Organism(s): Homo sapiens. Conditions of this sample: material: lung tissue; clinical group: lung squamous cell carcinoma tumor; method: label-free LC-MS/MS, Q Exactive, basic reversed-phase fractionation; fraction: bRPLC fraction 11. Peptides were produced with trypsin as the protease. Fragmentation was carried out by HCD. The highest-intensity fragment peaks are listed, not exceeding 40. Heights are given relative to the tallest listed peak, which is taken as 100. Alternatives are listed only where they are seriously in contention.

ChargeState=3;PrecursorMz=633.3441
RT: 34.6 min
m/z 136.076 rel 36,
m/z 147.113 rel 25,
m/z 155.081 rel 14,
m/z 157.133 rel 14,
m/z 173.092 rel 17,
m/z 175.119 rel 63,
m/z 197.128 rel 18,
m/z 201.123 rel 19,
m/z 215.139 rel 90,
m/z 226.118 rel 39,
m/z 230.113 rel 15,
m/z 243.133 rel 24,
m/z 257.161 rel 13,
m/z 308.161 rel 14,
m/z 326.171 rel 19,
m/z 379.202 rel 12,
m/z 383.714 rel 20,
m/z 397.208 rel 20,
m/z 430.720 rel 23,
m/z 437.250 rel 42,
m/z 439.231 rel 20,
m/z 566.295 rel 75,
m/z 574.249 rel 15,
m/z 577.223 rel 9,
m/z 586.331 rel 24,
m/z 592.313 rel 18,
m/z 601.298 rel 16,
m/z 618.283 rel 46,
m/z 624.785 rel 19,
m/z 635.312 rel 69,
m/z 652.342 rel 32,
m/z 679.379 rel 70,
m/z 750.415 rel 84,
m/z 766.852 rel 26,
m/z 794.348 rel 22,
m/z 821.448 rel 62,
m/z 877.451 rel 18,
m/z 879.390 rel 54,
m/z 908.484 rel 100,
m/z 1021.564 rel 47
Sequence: (+43.01)-KIHTEPQLSAALEYVR
Conf.: 0.99
Close rivals: nothing close
PTMs: carbamylation on the N-terminus
Formula: C84H136N24O26
Theoretical neutral mass: 1897.0058 Da
Source protein: Glutamine--tRNA ligase (QARS1, P47897)
Organism: Homo sapiens
Fragment assignments: 136.076 [imm Y], 175.119 [y1], 201.123 [int(LS)], 215.139 [int(LE-CO)], 226.118 [int(PQ)], 230.113 [int(SAA)], 243.133 [int(LE)], 257.161 [y2-NH3], 430.720 [b7-NH3²⁺], 437.250 [y3], 439.231 [b7²⁺], 566.295 [y4], 635.312 [b5-NH3], 652.342 [b5], 679.379 [y5], 750.415 [y6], 821.448 [y7], 877.451 [b7], 908.484 [y8], 1021.564 [y9]